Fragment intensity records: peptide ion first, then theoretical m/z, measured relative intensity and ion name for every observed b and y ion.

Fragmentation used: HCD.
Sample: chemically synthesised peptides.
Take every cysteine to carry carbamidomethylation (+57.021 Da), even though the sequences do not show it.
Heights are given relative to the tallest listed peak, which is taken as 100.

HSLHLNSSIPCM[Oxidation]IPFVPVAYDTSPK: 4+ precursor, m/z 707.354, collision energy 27
362.861 2 b10^3
416.205 7 b11^3
432.245 4 y4
438.720 5 b8^2
465.217 7 b12^3
489.251 37 y9^2
495.262 27 b9^2
502.911 6 b13^3
535.262 1 b14^3
538.785 4 y10^2
543.788 5 b10^2
547.272 2 y5
588.325 2 b5
623.803 26 b11^2
660.845 13 y12^2
697.321 54 b12^2
702.368 2 b6
710.336 6 y6
753.863 50 b13^2
781.373 15 y7
802.390 4 b14^2
875.924 12 b15^2
876.432 14 b8
880.441 6 y8
919.447 2 y16^2
925.458 10 b16^2
977.494 100 y9
989.516 44 b9
1076.562 9 y10
1223.631 6 y11
1320.683 61 y12
1506.719 2 b13

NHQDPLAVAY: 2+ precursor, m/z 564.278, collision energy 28
182.081 39 y1
252.109 4 b2
253.118 49 y2
296.627 2 b5^2
352.187 3 y3
353.169 9 b6^2
380.168 6 b3
388.688 42 b7^2
423.224 1 y4
438.222 23 b8^2
473.741 4 b9^2
495.195 12 b4
592.247 6 b5
705.331 18 b6
748.388 2 y7
776.369 100 b7
875.437 57 b8
876.446 21 y8
946.474 16 b9

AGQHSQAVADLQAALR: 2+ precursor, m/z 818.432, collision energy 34
129.066 2 b2
175.119 27 y1
257.124 8 b3
288.203 7 y2
359.240 7 y3
394.183 25 b4
430.277 10 y4
481.215 22 b5
558.336 9 y5
609.274 16 b6
671.420 70 y6
680.311 21 b7
690.373 22 y13^2
779.379 9 b8
782.913 2 y15^2
786.447 20 y7
850.417 2 b9
857.484 56 y8
956.552 50 y9
965.444 9 b10
1027.589 67 y10
1155.648 51 y11
1206.586 2 b12
1242.680 100 y12
1379.739 15 y13

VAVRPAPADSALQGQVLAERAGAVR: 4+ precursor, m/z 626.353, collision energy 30
171.113 5 b2
175.119 5 y1
297.690 1 b6^2
315.196 1 y6^2
346.216 3 b7^2
379.717 1 y7^2
381.735 2 b8^2
402.246 1 y4
415.236 6 y8^2
426.282 4 b4
439.248 7 b9^2
452.257 2 y13^3
471.778 10 y9^2
473.283 1 y5
482.764 16 b10^2
489.951 3 y14^3
518.283 6 b11^2
521.312 7 y10^2
574.825 2 b12^2
585.341 10 y11^2
594.372 12 b6
613.852 100 y12^2
629.384 1 y6
637.013 1 y19^3
638.854 1 b13^2
667.365 1 b14^2
677.881 87 y13^2
731.394 1 b15^2
734.423 41 y14^2
745.077 1 y22^3
762.462 5 b8
769.942 8 y15^2
778.100 4 y23^3
801.779 2 y24^3
813.458 7 y16^2
870.971 4 y17^2
877.489 8 b9
906.490 2 y18^2
937.510 1 b19^2
964.521 4 b10
1035.558 20 b11
1148.642 4 b12

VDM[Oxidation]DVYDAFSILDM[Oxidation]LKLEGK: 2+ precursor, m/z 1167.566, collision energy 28
147.113 7 y1
204.134 37 y2
333.177 25 y3
362.138 36 b3
446.261 51 y4
477.165 100 b4
574.356 28 y5
576.233 78 b5
687.440 8 y6
739.297 25 b6
834.475 44 y7
854.324 29 b7
925.361 34 b8
929.487 25 y16^2
949.502 33 y8
1060.518 39 y18^2
1062.586 55 y9
1072.429 27 b9
1175.670 12 y10
1262.702 55 y11
1409.771 40 y12
1480.808 38 y13
1595.835 24 y14
1758.898 10 y15

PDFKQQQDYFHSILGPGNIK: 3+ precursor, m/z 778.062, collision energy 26
147.113 35 y1
213.087 52 b2
260.197 15 y2
360.155 35 b3
488.250 30 b4
494.230 8 b8^2
518.301 60 y10^2
528.314 34 y5
575.762 5 b9^2
585.336 100 y6
591.835 11 y11^2
616.309 22 b5
649.296 11 b10^2
673.367 40 y12^2
698.420 82 y7
717.826 60 b11^2
730.880 11 y13^2
744.367 14 b6
761.341 56 b12^2
794.910 23 y14^2
811.504 46 y8
817.884 38 b13^2
858.939 23 y15^2
872.426 4 b7
874.426 56 b14^2
898.536 97 y9
902.936 26 b15^2
922.968 47 y16^2
979.973 10 b17^2
987.016 22 y17^2
1035.595 34 y10
1036.995 35 b18^2
1060.550 21 y18^2
1093.537 16 b19^2
1118.063 14 y19^2
1150.516 5 b9
1182.663 11 y11
1297.585 21 b10

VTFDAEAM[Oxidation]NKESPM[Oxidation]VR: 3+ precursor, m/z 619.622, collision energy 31
175.119 9 y1
201.123 41 b2
274.187 1 y2
488.748 1 y8^2
518.276 18 y4
562.258 9 b10^2
562.265 9 y9^2
597.784 31 y10^2
605.308 29 y5
662.305 17 y11^2
663.298 3 b6
697.824 52 y12^2
734.336 25 b7
734.350 25 y6
755.337 74 y13^2
828.871 100 y14^2
862.445 7 y7
879.395 35 y15^2
976.488 12 y8
1123.509 4 b10
1123.523 4 y9
1194.561 5 y10

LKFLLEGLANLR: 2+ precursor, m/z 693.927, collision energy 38
175.119 28 y1
242.186 41 b2
288.203 4 y2
389.255 50 b3
402.246 6 y3
473.283 15 y4
502.339 13 b4
586.367 8 y5
615.423 3 b5
637.385 7 y11^2
643.389 83 y6
744.465 1 b6
772.431 84 y7
885.515 90 y8
998.599 67 y9
1145.668 100 y10

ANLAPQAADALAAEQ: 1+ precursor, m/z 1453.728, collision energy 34
147.076 11 y1
186.087 51 b2
276.119 8 y2
299.171 100 b3
347.156 7 y3
370.208 42 b4
418.193 8 y4
467.261 9 b5
531.277 4 y5
595.320 17 b6
602.314 3 y6
666.357 25 b7
737.394 10 b8
852.421 16 b9
923.458 18 b10
1036.542 11 b11
1084.527 13 y11
1107.579 6 b12

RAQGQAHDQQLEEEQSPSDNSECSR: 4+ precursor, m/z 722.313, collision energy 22
175.119 1 y1
262.151 2 y2
376.653 1 y6^2
422.182 5 y3
454.888 2 b12^3
496.736 1 b9^2
497.903 6 b13^3
526.209 100 y9^2
540.917 15 b14^3
551.224 5 y4
560.766 4 b10^2
569.725 27 y10^2
583.603 10 b15^3
612.614 60 b16^3
617.308 15 b11^2
633.754 6 y11^2
638.256 6 y5
673.975 2 b18^3
681.829 28 b12^2
698.276 2 y12^2
746.350 29 b13^2
750.332 1 b20^3
752.299 6 y6
762.797 1 y13^2
779.343 5 b21^3
810.872 27 b14^2
822.357 1 b22^3
867.326 5 y7
874.901 36 b15^2
918.417 66 b16^2
954.358 7 y8
1051.411 48 y9
1067.973 1 b19^2
1124.994 1 b20^2
1138.443 11 y10
1266.501 1 y11

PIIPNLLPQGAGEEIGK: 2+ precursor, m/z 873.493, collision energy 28
147.113 10 y1
204.134 8 y2
211.144 100 b2
324.228 49 b3
648.408 13 b6
711.883 46 y14^2
760.384 9 y8
761.492 17 b7
768.425 12 y15^2
985.495 89 y10
1098.579 20 y11
1422.759 81 y14

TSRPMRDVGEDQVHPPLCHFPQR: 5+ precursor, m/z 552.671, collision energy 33
175.119 14 y1
189.087 3 b2
200.619 5 y3^2
274.153 5 y4^2
303.178 4 y2
342.682 6 y5^2
345.188 2 b3
365.195 2 b6^2
384.531 7 y9^3
400.230 100 y3
422.698 7 y6^2
422.708 7 b7^2
472.243 2 b8^2
479.240 3 y7^2
500.753 2 b9^2
527.766 19 y8^2
536.923 18 b14^3
544.268 6 y13^3
547.299 43 y4
565.275 6 b10^2
569.274 8 b15^3
573.281 3 b5
576.293 61 y9^2
606.290 8 y15^3
622.788 34 b11^2
639.313 25 y16^3
639.320 25 b17^3
644.822 5 y10^2
684.358 14 y5
686.817 39 b12^2
692.663 34 b18^3
729.689 9 y18^3
736.352 38 b13^2
738.349 10 b19^3
804.881 36 b14^2
844.388 6 y6
957.472 3 y7
1054.525 3 y8